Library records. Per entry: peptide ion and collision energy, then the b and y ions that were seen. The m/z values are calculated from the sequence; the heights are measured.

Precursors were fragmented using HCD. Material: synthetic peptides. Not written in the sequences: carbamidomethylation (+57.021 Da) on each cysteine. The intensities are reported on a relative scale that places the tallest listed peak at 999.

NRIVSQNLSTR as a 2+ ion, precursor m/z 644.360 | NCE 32
1017.569:999[y9] 904.485:896[y8]
805.416:823[y7] 175.119:602[y1]
271.151:455[b2] 812.437:382[b7]
925.521:353[b8] 483.304:323[b4]
1012.553:264[b9] 1113.601:250[b10]
698.394:220[b6] 718.384:206[y6]
384.235:147[b3] 590.326:147[y5]
363.199:132[y3] 276.167:103[y2]
406.722:103[b7^2+] 570.336:88[b5]
587.339:88[y10^2+] 463.264:73[b8^2+]
476.283:73[y4] 506.780:29[b9^2+]

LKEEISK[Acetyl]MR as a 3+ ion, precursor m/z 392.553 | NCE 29
563.297:999[y4] 306.159:420[y2]
476.265:410[y3] 500.271:170[b4]
175.119:150[y1] 242.186:70[b2]
531.784:70[y8^2+] 282.152:60[y4^2+]
676.381:60[y5] 934.466:60[y7]
371.229:50[b3] 613.356:50[b5]
805.424:50[y6] 238.636:30[y3^2+]
501.270:20[b8^2+]

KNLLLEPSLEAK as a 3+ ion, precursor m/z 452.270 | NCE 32
644.361:999[y6] 469.313:769[b4]
322.684:649[y6^2+] 582.397:559[b5]
547.309:519[y5] 218.150:390[y2]
356.229:300[b3] 460.277:210[y4]
347.193:170[y3] 147.113:120[y1]
711.440:90[b6] 773.404:40[y7]

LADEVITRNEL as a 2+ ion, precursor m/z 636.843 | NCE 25
745.420:999[y6] 632.336:569[y5]
1088.558:509[y9] 571.296:420[b10^2+]
528.266:380[b5] 844.489:380[y7]
429.198:320[b4] 185.128:290[b2]
531.289:210[y4] 300.155:200[b3]
898.499:190[b8] 973.531:190[y8]
1159.595:140[y10] 641.350:120[b6]
132.102:90[y1] 1012.542:90[b9]
1141.585:80[b10] 506.775:70[b9^2+]
375.187:60[y3] 580.301:60[y10^2+]
742.398:40[b7] 261.145:20[y2]

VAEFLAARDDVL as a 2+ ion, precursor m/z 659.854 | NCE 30
759.400:999[y7] 171.113:679[b2]
872.484:679[y8] 300.155:529[b3]
1019.552:509[y9] 1088.537:470[b10]
688.362:420[y6] 1148.595:300[y10]
447.224:200[b4] 1219.632:160[y11]
132.102:140[y1] 617.325:140[y5]
1187.605:130[b11] 544.772:100[b10^2+]
631.345:100[b6] 560.308:80[b5]
231.170:60[y2] 858.483:50[b8]

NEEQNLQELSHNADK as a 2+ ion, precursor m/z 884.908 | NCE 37
244.093:999[b2] 373.135:579[b3]
671.311:569[y6] 447.220:549[y4]
584.279:480[y5] 913.437:410[y8]
784.395:360[y7] 1154.580:230[y10]
1268.623:230[y11] 262.140:220[y2]
1041.496:220[y9] 147.113:210[y1]
333.177:190[y3] 501.194:180[b4]

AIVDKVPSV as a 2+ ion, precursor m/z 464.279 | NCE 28
743.430:999[y7] 302.171:869[y3]
185.128:839[b2] 644.361:490[y6]
626.387:250[b6] 401.239:150[y4]
372.219:120[y7^2+] 529.334:110[y5]
118.086:90[y1] 205.118:70[y2]
284.197:60[b3] 810.472:50[b8]
527.319:40[b5] 399.224:30[b4]
428.761:20[y8^2+] 723.440:10[b7]

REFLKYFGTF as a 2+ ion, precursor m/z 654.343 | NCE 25
571.803:999[b9^2+] 674.398:806[b5]
492.769:644[b7^2+] 546.303:612[b4]
267.134:516[y2] 837.462:451[b6]
166.086:354[y1] 471.224:274[y4]
984.530:274[b7] 521.279:242[b8^2+]
634.287:242[y5] 324.155:210[y3]
1041.552:177[b8] 419.235:129[b6^2+]
433.219:129[b3] 762.382:113[y6]
286.151:97[b2] 1022.535:32[y8]
1142.599:32[b9] 1151.577:32[y9]

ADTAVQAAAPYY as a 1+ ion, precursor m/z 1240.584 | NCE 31
442.197:999[y3] 359.156:839[b4]
657.320:839[b7] 728.357:739[b8]
458.225:639[b5] 288.119:460[b3]
513.234:410[y4] 586.283:410[b6]
345.145:370[y2] 799.394:210[b9]
655.309:80[y6]

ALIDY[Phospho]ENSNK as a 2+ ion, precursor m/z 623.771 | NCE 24
531.711:999[y8^2+] 949.330:639[y7]
1062.414:480[y8] 185.128:320[b2]
834.303:130[y6] 298.213:100[b3]
588.253:100[y9^2+] 591.273:50[y5]
413.239:30[b4] 147.113:20[y1]
261.156:20[y2] 348.188:20[y3]
462.231:20[y4] 656.269:20[b5]

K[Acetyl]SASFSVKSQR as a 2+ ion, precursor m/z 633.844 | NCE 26
704.405:999[y6] 1009.543:879[y9]
258.145:739[b2] 938.505:719[y8]
390.210:689[y3] 505.275:689[y9^2+]
175.119:669[y1] 1096.575:649[y10]
548.791:529[y10^2+] 851.473:280[y7]
329.182:230[b3] 617.373:210[y5]
416.214:200[b4]

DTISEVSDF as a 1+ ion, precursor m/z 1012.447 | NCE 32
217.082:999[b2] 330.166:500[b3]
417.198:290[b4] 546.241:170[b5]
281.113:150[y2] 166.086:130[y1]
368.145:120[y3] 645.309:40[b6]